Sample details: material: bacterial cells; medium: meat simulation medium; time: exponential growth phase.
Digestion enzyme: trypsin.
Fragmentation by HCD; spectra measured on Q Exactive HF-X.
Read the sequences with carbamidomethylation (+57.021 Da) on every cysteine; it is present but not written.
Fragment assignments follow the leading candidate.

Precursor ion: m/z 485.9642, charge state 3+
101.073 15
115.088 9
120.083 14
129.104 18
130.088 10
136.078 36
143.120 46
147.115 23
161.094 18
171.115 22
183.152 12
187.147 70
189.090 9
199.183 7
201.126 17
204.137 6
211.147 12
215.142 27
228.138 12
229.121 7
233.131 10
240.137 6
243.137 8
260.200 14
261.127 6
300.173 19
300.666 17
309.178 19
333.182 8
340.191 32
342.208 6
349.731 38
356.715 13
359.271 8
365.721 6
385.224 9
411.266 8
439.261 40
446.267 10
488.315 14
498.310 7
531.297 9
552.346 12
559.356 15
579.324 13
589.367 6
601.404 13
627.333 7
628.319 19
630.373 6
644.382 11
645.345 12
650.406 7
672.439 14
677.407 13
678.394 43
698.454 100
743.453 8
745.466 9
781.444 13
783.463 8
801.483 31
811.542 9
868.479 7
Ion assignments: 101.073 is a1; 120.083 is b2-H2O^2+; 129.104 is y1-H2O; 130.088 is y1-NH3; 136.078 is immonium Y; 147.115 is y1; 233.131 is b4-NH3^2+; 240.137 is b2-NH3; 260.200 is y2; 340.191 is internal PLE; 342.208 is internal LEV; 349.731 is y6^2+; 359.271 is y3; 385.224 is b3; 439.261 is internal PLEV; 488.315 is y4; 552.346 is internal PLEVI; 601.404 is y5; 627.333 is b5-H2O; 628.319 is b5-NH3; 645.345 is b5; 698.454 is y6; 811.542 is y7
Assignment: QKQPYLPLEVIK (prob. 99%)
Modifications: none; Intensity explained: 43%; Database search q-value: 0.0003; Observed mass: 1454.871 Da
Likely co-fragmented peptide: AVELLLEGK (2+), giving 171.115 is b2; 204.137 is y2; 333.182 is y3; 446.267 is y4; 559.356 is y5; 672.439 is y6; 801.483 is y7